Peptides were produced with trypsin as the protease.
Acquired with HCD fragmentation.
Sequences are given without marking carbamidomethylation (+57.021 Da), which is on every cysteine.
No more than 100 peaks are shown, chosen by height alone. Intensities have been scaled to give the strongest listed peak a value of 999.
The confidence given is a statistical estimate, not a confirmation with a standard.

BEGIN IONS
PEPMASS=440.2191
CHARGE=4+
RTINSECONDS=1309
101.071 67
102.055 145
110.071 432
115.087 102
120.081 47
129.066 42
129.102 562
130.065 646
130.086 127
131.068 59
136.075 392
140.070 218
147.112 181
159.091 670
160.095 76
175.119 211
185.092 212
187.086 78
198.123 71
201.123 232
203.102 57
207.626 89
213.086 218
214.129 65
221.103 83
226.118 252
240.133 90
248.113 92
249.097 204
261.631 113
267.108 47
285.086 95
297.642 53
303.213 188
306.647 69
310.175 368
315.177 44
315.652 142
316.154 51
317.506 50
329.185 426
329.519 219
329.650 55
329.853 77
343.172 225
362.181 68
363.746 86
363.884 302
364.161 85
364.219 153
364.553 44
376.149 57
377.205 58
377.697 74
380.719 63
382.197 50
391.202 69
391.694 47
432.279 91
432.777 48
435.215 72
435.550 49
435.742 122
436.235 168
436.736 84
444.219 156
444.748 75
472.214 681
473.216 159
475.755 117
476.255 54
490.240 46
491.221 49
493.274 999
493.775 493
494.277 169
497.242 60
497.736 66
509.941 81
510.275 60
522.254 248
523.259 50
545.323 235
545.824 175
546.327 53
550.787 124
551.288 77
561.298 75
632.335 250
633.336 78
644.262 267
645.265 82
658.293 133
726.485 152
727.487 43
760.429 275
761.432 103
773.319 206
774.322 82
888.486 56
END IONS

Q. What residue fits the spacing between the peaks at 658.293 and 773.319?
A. The residue mass of aspartate (D) is 115.027, which matches the gap of 115.026.

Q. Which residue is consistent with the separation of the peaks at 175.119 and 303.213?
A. The difference is 128.094, which corresponds to lysine (K), residue mass 128.095.

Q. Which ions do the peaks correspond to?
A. y(1) +R (175.12) | y(2) +K (303.21) | y(4) +EE (561.30) | y(5) +A (632.34) | y(6) +K (760.43) | y(6) 2+ (380.72) | y(7) +Q (888.49) | y(7) 2+ (444.75) | y(8) 2+ +P (493.27) | y(8) 3+ (329.19) | y(9) 2+ +D (550.79) | b(2) +RG (214.13) | b(3) +E (343.17) | b(4) +E (472.21) | b(5) +W (658.29) | b(5) 2+ (329.65) | b(6) +D (773.32) | y(3)-H2O 2+ (207.63) | y(7)-H2O 2+ (435.74) | y(7)-NH3 2+ (436.24) | a(3) (315.18) | a(4) (444.22) | imm(Q) (101.07) | imm(E) (102.06) | imm(W) (159.09) | imm(W) iso1 (160.10) | y(8) 3+ iso1 (329.52) | y(8) 3+ iso2 (329.85) | y(7)-NH3 2+ iso1 (436.74) | b(4) iso1 (473.22) | y(8) 2+ iso1 (493.78) | y(8) 2+ iso2 (494.28) | y(9) 2+ iso1 (551.29) | y(5) iso1 (633.34) | y(6) iso1 (761.43) | b(6) iso1 (774.32)

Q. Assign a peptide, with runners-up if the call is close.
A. RGEEWDPQKAEEKR
Confidence in the match: secure, 99%

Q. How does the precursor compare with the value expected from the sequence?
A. Theoretical m/z = 440.2196, thus error = -1.1 ppm.

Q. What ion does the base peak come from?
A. The ion y(8) 2+ gives the peak at m/z 493.274; it corresponds to the last 8 residues (PQKAEEKR), charge 2+.